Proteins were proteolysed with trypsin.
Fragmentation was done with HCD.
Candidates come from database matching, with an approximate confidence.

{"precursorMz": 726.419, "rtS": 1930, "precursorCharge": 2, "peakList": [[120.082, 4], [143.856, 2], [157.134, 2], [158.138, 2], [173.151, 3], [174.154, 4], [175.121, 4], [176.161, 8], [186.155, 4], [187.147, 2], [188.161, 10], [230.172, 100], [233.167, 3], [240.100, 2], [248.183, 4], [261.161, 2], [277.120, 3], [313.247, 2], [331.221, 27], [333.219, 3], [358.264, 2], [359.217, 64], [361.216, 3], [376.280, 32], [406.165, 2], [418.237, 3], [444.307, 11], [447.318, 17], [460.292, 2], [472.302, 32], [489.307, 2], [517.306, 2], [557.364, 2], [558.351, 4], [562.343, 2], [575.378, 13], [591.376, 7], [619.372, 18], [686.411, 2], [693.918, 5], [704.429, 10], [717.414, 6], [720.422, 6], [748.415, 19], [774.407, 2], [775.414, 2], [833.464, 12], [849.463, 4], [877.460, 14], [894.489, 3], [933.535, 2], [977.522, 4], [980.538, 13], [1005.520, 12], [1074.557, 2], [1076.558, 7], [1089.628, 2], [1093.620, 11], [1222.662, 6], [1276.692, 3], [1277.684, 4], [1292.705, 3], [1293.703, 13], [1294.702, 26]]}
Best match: [TMT6plex]-ELFEEQAK[TMT6plex]
Certainty: 0.99
Modifications: a TMT 6/10/11-plex tag on the N-terminus and a TMT 6/10/11-plex tag on K8 | Calculated monoisotopic mass: 1450.8073 Da | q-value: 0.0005 | Precursor neutral mass: 1450.823 Da
Peak assignments: intact tag = 230.172, b1 = 359.217, y1 = 376.280, b2 = 472.302, a1 = 331.221, b4 = 748.415, b3 = 619.372, y2 = 447.318, b5 = 877.460, y3 = 575.378, y6 = 980.538, y5 = 833.464, b6 = 1005.520, a2 = 444.307, y7 = 1093.620, b7 = 1076.558, a3 = 591.376, a4 = 720.422, p-18^2 = 717.414, imm F = 120.082, a5 = 849.463, y3-17 = 558.351, a6 = 977.522, int FE = 277.120, int LF-28 = 233.167, y4-18 = 686.411, int LF = 261.161, int FEE = 406.165, y3-18 = 557.364